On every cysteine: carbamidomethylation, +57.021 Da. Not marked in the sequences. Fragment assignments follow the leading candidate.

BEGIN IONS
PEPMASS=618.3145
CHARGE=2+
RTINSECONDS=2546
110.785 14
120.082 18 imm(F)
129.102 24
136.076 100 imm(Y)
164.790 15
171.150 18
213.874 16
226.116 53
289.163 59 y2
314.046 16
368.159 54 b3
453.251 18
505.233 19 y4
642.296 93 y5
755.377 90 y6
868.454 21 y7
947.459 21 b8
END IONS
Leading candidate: FGYILHTDNR 99%
Mods: none; Elemental formula: C56H82N16O16; Calculated monoisotopic mass: 1234.6095 Da; Explained intensity: 73%; Bonds covered: 5 of 9; Protein match: Mannan-binding lectin serine protease 1 (MASP1, P48740); Protein's organism: Homo sapiens; Precursor neutral mass: 1234.614 Da

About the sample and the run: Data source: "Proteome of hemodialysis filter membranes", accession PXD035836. Species of origin: Homo sapiens. Sample details: material: hemodialysis membrane eluate; clinical group: end stage renal disease; treatment: hemodialysis; extract: chaotropic buffer elution; time: day 9; method: Orbitrap Exploris 480 with FAIMS. The digesting enzyme was trypsin. Fragmentation used: HCD.